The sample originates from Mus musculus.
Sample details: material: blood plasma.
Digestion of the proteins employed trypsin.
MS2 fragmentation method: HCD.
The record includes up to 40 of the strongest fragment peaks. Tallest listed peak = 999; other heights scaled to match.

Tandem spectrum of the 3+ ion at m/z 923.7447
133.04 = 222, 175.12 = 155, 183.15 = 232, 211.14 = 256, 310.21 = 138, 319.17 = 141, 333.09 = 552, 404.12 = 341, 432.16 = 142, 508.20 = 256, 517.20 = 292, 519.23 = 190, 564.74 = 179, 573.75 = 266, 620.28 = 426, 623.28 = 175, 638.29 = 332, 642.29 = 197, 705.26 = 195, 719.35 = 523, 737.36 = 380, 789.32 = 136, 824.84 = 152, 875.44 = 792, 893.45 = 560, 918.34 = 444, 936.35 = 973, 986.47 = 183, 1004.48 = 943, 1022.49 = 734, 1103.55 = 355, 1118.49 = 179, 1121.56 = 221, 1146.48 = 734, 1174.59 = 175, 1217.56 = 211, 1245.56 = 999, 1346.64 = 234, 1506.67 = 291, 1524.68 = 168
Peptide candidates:
1) DTC(+57.02)RGDSGSPLVC(+57.02)GDAVEGVVTW(+31.99)GSR (0.90)
Modifications: carbamidomethylation on C3, carbamidomethylation on C13 and dioxidation on W23
Elemental formula: C111H177N35O44S2
Bond coverage: 13 of 25
Protein match: Complement factor D (Cfd, P03953)
Organism: Mus musculus
Identified fragments: 133.04: Imm-C(cam), 175.12: y1, 183.15: PL-CO internal, 211.14: PL internal, 310.21: PLV internal, 319.17: y3, 333.09: C(+57.02)GD internal, 404.12: C(+57.02)GDA internal, 432.16: VC(+57.02)GD internal, 508.20: b10-H2O 2+, 517.20: b10 2+, 519.23: y4-H2O, 564.74: b11-H2O 2+, 573.75: b11 2+, 620.28: y5-H2O, 623.28: b12 2+, 638.29: y5, 642.29: PLVC(+57.02)GD internal, 705.26: b6, 719.35: y6-H2O, 737.36: y6, 789.32: b15 2+, 824.84: b16 2+, 875.44: y8-H2O, 893.45: y8, 918.34: b9-H2O, 936.35: b9, 1004.48: y9-H2O, 1022.49: y9, 1103.55: y10-H2O, 1118.49: a11, 1121.56: y10, 1146.48: b11, 1174.59: y11-H2O, 1217.56: a12, 1245.56: b12, 1346.64: y13-H2O, 1506.67: y14-H2O, 1524.68: y14